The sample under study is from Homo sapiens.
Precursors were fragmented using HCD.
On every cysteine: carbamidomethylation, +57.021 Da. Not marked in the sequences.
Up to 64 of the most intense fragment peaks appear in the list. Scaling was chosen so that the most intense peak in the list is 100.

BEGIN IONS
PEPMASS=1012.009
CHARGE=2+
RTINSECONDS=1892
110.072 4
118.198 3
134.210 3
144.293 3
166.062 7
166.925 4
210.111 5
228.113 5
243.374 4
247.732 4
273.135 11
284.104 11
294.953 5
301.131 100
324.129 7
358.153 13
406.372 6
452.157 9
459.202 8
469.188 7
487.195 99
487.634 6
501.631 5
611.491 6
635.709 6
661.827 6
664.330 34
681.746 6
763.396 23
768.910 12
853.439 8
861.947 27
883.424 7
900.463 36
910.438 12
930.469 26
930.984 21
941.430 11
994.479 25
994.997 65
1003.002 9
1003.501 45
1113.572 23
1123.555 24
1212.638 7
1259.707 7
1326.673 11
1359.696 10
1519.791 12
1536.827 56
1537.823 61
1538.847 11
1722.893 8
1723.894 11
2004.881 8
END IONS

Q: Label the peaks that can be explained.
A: b2 = 301.131, b4 = 487.195, y14+i = 1537.823, y14 = 1536.827, p-NH3^2 = 1003.501, y8 = 900.463, y6 = 664.330, y16^2 = 861.947, y17^2 = 930.469, b10 = 1123.555, y10 = 1113.572, y7 = 763.396, b3 = 358.153, y14^2 = 768.910, y14-NH3 = 1519.791, b8 = 910.438, y16+i = 1723.894, a2 = 273.135, y12 = 1326.673, b12 = 1359.696, p-H2O^2 = 1003.002, y16 = 1722.893, a4 = 459.202, y16-NH3^2 = 853.439, y11 = 1212.638, b4-H2O = 469.188, y8-NH3 = 883.424, immonium H = 110.072

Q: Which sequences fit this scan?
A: YHGEPLNVNVHVTNNSTK (prob. 99%)

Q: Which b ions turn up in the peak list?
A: b2, b3, b4, b8, b10 and b12.

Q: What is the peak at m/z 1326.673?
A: m/z 1326.673 is due to y12, that is, the last 12 residues (NVNVHVTNNSTK), charge 1+.

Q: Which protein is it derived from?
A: Beta-arrestin-2 (ARRB2, P32121), residues 210 to 227.

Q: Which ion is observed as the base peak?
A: The signal at m/z 301.131 corresponds to b2, namely the first 2 residues (YH), charge 1+.